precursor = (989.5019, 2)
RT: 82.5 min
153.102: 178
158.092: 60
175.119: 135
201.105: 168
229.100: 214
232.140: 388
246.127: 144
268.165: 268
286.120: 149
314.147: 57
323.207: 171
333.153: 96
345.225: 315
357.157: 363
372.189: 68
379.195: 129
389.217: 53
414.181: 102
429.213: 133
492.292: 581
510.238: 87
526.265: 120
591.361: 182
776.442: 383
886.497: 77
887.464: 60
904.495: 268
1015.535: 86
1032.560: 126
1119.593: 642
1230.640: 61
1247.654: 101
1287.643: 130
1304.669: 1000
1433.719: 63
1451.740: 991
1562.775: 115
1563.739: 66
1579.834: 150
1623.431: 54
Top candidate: LGPMQFGQSQQGQVFLGR
How sure: firm
Monoisotopic mass: 1976.9891 Da; Error: +0.1 ppm; Backbone bonds with an ion: 13 of 17; Source protein: ATP-dependent zinc metalloprotease FtsH (ftsH, A0A0B6AK30); Neutral mass: 1976.989 Da
Assigned peaks:
1304.669 → y12
1451.740 → y13
1119.593 → y10
492.292 → y4
232.140 → y2
776.442 → y7
357.157 → int PMQ
345.225 → y3
268.165 → b3
904.495 → y8
229.100 → int PM
591.361 → y5
153.102 → b2-H2O
201.105 → int PM-CO
286.120 → int GPM
175.119 → y1
1287.643 → y12-NH3
1032.560 → y9
1562.775 → y14-NH3
414.181 → int GPMQ
1247.654 → y11
333.153 → int QFG
510.238 → b5-NH3
1015.535 → y9-NH3
1433.719 → y13-H2O
887.464 → y8-NH3
158.092 → y1-NH3
314.147 → int QQG

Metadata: Sample origin: Priestia megaterium NBRC 15308 = ATCC 14581. Experimental condition: strain: NBRC 15308 (ATCC 14581). The protease used was trypsin. Measurements were performed with Q Exactive as the instrument.